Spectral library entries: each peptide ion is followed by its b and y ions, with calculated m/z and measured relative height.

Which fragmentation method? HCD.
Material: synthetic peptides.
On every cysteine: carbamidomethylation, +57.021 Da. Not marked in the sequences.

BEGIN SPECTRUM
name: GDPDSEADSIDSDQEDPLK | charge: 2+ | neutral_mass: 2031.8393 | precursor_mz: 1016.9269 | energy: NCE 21
Mass RA ion
357.25 0.150 y3
601.21 0.100 b6
672.25 0.150 b7
787.27 0.100 b8
874.31 0.050 b9
930.90 1.000 y17 2+
987.39 0.150 b10
1046.46 0.350 y9
1102.42 0.050 b11
1159.55 0.100 y10
1246.58 0.150 y11
1361.61 0.150 y12
1432.64 0.200 y13
1676.60 0.100 b16
END SPECTRUM

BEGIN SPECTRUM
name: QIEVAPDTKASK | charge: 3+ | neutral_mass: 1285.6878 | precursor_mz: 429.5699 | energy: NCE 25
Mass RA ion
147.11 0.030 y1
234.14 0.010 y2
242.15 0.100 b2
267.67 0.400 y5 2+
305.18 0.050 y3
325.18 0.020 y6 2+
371.19 0.040 b3
373.71 1.000 y7 2+
409.22 0.710 y8 2+
433.28 0.030 y4
458.76 0.100 y9 2+
470.26 0.030 b4
523.28 0.590 y10 2+
534.32 0.090 y5
570.80 0.010 b11 2+
649.35 0.120 y6
746.40 0.340 y7
753.38 0.010 b7
817.44 0.100 y8
END SPECTRUM

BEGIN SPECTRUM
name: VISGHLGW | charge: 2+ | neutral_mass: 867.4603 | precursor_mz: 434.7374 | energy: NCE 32
Mass RA ion
205.10 0.513 y1
213.16 0.316 b2
262.12 0.290 y2
375.20 0.066 y3
494.27 0.039 b5
512.26 0.290 y4
569.28 0.105 y5
656.32 1.000 y6
769.40 0.250 y7
END SPECTRUM

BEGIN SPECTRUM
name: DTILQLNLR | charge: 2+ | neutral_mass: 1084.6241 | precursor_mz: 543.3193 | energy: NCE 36
Mass RA ion
175.12 0.180 y1
217.08 0.240 b2
288.20 0.040 y2
330.17 0.100 b3
402.25 0.160 y3
443.25 0.020 b4
515.33 0.350 y4
643.39 0.750 y5
756.47 1.000 y6
869.56 0.220 y7
END SPECTRUM

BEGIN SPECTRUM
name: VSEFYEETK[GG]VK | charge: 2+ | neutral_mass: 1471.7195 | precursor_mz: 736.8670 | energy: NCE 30
Mass RA ion
147.11 0.110 y1
187.11 0.210 b2
246.18 0.090 y2
316.15 0.230 b3
463.22 0.100 b4
488.32 0.180 y3
505.76 0.060 y7 2+
579.30 0.100 y8 2+
589.37 0.340 y4
626.28 0.030 b5
643.82 0.020 y9 2+
687.33 0.070 y10 2+
718.41 0.440 y5
755.32 0.010 b6
847.45 0.810 y6
1010.52 1.000 y7
1157.58 0.500 y8
1227.55 0.020 b9
1286.63 0.140 y9
1326.62 0.010 b10
1373.66 0.120 y10
END SPECTRUM

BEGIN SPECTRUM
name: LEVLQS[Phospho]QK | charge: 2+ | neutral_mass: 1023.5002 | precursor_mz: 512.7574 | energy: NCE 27
Mass RA ion
147.11 0.050 y1
243.13 1.000 b2
275.17 0.040 y2
342.16 0.020 y5 2+
342.20 0.240 b3
391.69 0.050 y6 2+
442.17 0.100 y3
455.29 0.020 b4
570.23 0.090 y4
583.34 0.020 b5
683.31 0.410 y5
782.38 0.870 y6
911.42 0.140 y7
END SPECTRUM

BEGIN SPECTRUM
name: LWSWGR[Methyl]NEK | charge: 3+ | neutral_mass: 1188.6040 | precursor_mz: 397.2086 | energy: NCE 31
Mass RA ion
147.11 0.120 y1
276.16 0.010 y2
300.17 0.080 b2
309.17 0.040 y5 2+
390.20 0.040 y3
402.21 0.330 y6 2+
445.73 0.950 y7 2+
538.77 0.230 y8 2+
560.32 0.040 y4
617.34 1.000 y5
803.42 0.420 y6
890.45 0.470 y7
END SPECTRUM

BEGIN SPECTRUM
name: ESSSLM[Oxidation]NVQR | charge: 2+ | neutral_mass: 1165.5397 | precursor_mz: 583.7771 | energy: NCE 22
Mass RA ion
175.12 0.350 y1
217.08 0.080 b2
303.18 0.540 y2
304.11 0.040 b3
332.17 0.020 y5 2+
388.71 0.130 y6 2+
391.15 0.050 b4
402.25 0.180 y3
432.22 0.180 y7 2+
475.74 0.440 y8 2+
504.23 0.060 b5
516.29 0.610 y4
519.26 0.140 y9 2+
651.27 0.030 b6
663.32 1.000 y5
765.31 0.020 b7
776.41 0.320 y6
863.44 0.290 y7
950.47 0.210 y8
992.44 0.040 b9
END SPECTRUM

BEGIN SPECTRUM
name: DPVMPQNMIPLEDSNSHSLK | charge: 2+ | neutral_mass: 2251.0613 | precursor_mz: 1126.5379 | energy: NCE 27
Mass RA ion
213.09 0.040 b2
312.16 0.440 b3
347.23 0.030 y3
443.20 0.170 b4
571.32 0.020 y5
772.39 0.060 y7
887.42 0.050 y8
905.44 0.410 y16 2+
913.39 0.080 b8
970.96 0.150 y17 2+
1016.46 0.030 y9
1026.47 0.160 b9
1069.02 0.110 y19 2+
1129.55 0.020 y10
1226.60 1.000 y11
1339.69 0.140 y12
1470.73 0.050 y13
1584.77 0.090 y14
1712.83 0.020 y15
1809.88 0.300 y16
1940.92 0.020 y17
END SPECTRUM

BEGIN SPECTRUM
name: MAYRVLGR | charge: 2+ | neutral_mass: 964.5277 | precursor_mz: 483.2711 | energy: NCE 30
Mass RA ion
175.12 1.000 y1
203.08 0.671 b2
232.14 0.356 y2
300.70 0.123 y5 2+
311.16 0.041 b5 2+
345.22 0.397 y3
366.15 0.082 b3
382.23 0.247 y6 2+
417.75 0.123 y7 2+
444.29 0.794 y4
522.25 0.356 b4
621.32 0.192 b5
734.40 0.411 b6
791.42 0.616 b7
END SPECTRUM

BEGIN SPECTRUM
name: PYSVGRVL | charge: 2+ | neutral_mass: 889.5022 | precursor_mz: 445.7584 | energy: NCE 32
Mass RA ion
132.10 0.030 y1
231.17 0.030 y2
261.12 0.100 b2
330.68 0.020 b6 2+
348.16 0.050 b3
444.29 0.110 y4
543.36 0.130 y5
630.39 1.000 y6
793.46 0.660 y7
END SPECTRUM

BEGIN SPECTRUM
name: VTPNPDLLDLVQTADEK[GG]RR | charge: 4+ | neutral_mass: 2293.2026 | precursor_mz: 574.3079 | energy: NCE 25
Mass RA ion
175.12 0.020 y1
201.12 0.230 b2
287.18 0.010 y3 2+
351.70 0.030 y4 2+
406.22 0.040 y9 3+
412.22 0.040 b4
443.91 0.010 y10 3+
444.74 0.030 y6 2+
482.25 0.010 y11 3+
495.26 0.160 y7 2+
509.27 0.020 b5
519.95 0.020 y12 3+
559.29 0.660 y8 2+
608.82 0.580 y9 2+
624.30 0.100 b6
628.34 0.090 y15 3+
665.37 0.380 y10 2+
666.35 0.110 y16 3+
698.70 0.380 y17 3+
702.40 0.040 y4
707.37 0.030 b18 3+
722.88 1.000 y11 2+
732.39 0.050 y18 3+
737.38 0.230 b7
779.42 0.310 y12 2+
817.43 0.030 y5
835.96 0.100 y13 2+
850.47 0.020 b8
893.48 0.020 y14 2+
942.00 0.390 y15 2+
965.49 0.080 b9
999.02 0.020 y16 2+
1078.58 0.030 b10
END SPECTRUM

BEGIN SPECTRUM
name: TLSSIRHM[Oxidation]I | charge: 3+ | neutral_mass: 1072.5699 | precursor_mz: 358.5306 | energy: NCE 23
Mass RA ion
132.10 0.020 y1
215.14 0.110 b2
279.14 0.050 y2
386.71 0.090 y6 2+
398.23 0.410 b7 2+
416.20 0.020 y3
430.23 1.000 y7 2+
471.74 0.010 b8 2+
486.77 0.310 y8 2+
572.30 0.040 y4
685.38 0.020 y5
772.41 0.030 y6
795.45 0.010 b7
859.45 0.040 y7
END SPECTRUM

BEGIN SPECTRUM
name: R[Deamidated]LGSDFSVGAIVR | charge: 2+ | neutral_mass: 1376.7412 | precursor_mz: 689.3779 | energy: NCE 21
Mass RA ion
175.12 0.180 y1
271.18 0.600 b2
274.19 0.260 y2
328.20 0.070 b3
387.27 0.290 y3
415.23 0.070 b4
458.31 0.140 y4
515.33 0.880 y5
530.26 0.120 b5
554.29 0.260 y11 2+
602.32 0.010 b12 2+
610.84 0.260 y12 2+
614.40 0.330 y6
677.33 0.070 b6
701.43 0.730 y7
764.36 0.030 b7
848.50 0.450 y8
863.43 0.070 b8
920.45 0.030 b9
963.53 0.370 y9
991.48 0.040 b10
1050.56 0.200 y10
1104.57 0.040 b11
1107.58 1.000 y11
1203.64 0.030 b12
1220.66 0.060 y12
END SPECTRUM